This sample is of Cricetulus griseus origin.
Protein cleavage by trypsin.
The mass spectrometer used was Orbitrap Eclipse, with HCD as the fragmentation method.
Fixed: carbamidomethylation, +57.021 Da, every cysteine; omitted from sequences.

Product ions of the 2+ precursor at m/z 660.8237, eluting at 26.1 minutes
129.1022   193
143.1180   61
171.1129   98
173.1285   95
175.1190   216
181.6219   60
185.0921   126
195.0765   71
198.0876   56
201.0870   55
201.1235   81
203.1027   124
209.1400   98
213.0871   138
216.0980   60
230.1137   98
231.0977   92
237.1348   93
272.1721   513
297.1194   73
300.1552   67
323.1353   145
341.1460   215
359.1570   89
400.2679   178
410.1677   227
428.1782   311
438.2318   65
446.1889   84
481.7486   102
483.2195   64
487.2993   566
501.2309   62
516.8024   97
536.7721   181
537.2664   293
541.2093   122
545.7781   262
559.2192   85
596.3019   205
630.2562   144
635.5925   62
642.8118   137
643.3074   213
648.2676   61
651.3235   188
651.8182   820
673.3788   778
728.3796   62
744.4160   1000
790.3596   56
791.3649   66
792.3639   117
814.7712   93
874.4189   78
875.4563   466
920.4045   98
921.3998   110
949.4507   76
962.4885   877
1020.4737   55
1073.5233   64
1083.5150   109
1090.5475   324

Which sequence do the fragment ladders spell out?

A precursor at m/z 660.8237 with charge 2+ means a neutral mass of 1319.633 Da.

Take water plus a proton (19.018) as the start and read the y series from the C-terminus:
y1 175.1190: +156.1012 = R
y2 272.1721: +97.0531 = P
y3 400.2679: +128.0958 = K
y4 487.2993: +87.0314 = S
y5 673.3788: +186.0795 = W
y6 744.4160: +71.0372 = A
y7 875.4563: +131.0403 = M
y8 962.4885: +87.0322 = S
y9 1090.5475: +128.0590 = Q
Mass difference, last y ion to MH+: 230.09 = perhaps E + T, or M + V (order unknown)

b series, reading in from the N-terminus, initial value a proton (1.007):
b2 231.0977: +230.0904 = perhaps E + T, or M + V (order unknown)
b3 359.1570: +128.0593 = Q
b4 446.1889: +87.0319 = S
b6 648.2676: +202.0787 = perhaps A + M, or D + S, or T + T (order unknown)

That gives [gap 230.0904]QSMAWSKPR; these steps do not settle the rest.

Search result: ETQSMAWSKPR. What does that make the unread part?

The gap of 230.0904 is ET, calculated 230.090.
The peptide's calculated mass is 1319.629 Da.

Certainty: 99%
Annotation: 175.1190 [y1], 198.0876 [internal QS-18], 203.1027 [a2], 213.0871 [b2-18], 216.0980 [internal QS], 230.1137 [internal TQ], 231.0977 [b2], 272.1721 [y2], 341.1460 [b3-18], 359.1570 [b3], 400.2679 [y3], 428.1782 [b4-18], 438.2318 [y7^2+], 446.1889 [b4], 481.7486 [y8^2+], 487.2993 [y4], 536.7721 [y9-18^2+], 537.2664 [y9-17^2+], 545.7781 [y9^2+], 559.2192 [b5-18], 596.3019 [y10^2+], 630.2562 [b6-18], 648.2676 [b6], 651.8182 [precursor-18^2+], 673.3788 [y5], 744.4160 [y6], 875.4563 [y7], 962.4885 [y8], 1073.5233 [y9-17], 1090.5475 [y9]